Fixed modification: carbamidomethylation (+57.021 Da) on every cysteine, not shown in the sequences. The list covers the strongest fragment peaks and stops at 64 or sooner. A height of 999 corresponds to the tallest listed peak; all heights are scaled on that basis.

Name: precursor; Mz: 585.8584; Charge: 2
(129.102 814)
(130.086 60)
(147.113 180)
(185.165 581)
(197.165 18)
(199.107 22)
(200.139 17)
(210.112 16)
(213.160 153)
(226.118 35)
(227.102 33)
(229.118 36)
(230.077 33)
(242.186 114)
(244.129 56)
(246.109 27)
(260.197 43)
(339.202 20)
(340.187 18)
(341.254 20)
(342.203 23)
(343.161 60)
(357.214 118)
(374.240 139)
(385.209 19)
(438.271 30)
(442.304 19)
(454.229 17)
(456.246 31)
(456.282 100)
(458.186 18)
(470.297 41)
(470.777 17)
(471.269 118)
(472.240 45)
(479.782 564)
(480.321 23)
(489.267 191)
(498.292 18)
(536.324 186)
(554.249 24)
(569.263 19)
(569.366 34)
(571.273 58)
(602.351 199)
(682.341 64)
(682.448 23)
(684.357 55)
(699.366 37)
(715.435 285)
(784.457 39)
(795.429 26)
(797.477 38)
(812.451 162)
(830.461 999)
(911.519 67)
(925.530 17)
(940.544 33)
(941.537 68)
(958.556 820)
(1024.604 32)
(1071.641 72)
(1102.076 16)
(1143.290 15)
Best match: VLKDLIDNIK
Confidence: almost certain
Modified residues: none
Bonds covered: 9 of 9
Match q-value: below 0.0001
From protein: Uncharacterized protein (Fjoh_2051, A5FI91)
Residues: 62-71
Organism: Flavobacterium johnsoniae
Assignments: 830.461 is y7, 958.556 is y8, 129.102 is y1-H2O, 185.165 is a2, 479.782 is y8^2+, 715.435 is y6, 602.351 is y5, 489.267 is y4, 536.324 is y9^2+, 147.113 is y1, 812.451 is y7-H2O, 213.160 is b2, 374.240 is y3, 471.269 is y8-NH3^2+, 357.214 is y3-NH3, 242.186 is y2-H2O, 456.282 is b4, 1071.641 is y9, 941.537 is y8-NH3, 911.519 is b8, 130.086 is y1-NH3, 343.161 is int. IDN, 244.129 is int. KD, 472.240 is y4-NH3, 260.197 is y2, 470.297 is int. LKDL, 797.477 is b7, 229.118 is int. DL, 569.366 is b5, 940.544 is y8-H2O, 230.077 is int. DN, 1024.604 is b9, 456.246 is int. LIDN, 438.271 is b4-H2O, 342.203 is int. DLI, 682.448 is b6, 341.254 is b3, 470.777 is y8-H2O^2+

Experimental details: Sample origin: Flavobacterium johnsoniae UW101. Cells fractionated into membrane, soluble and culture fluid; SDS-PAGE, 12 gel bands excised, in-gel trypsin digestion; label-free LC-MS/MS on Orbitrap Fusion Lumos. Proteolysis: trypsin. Measurements were performed with Orbitrap Fusion Lumos as the instrument.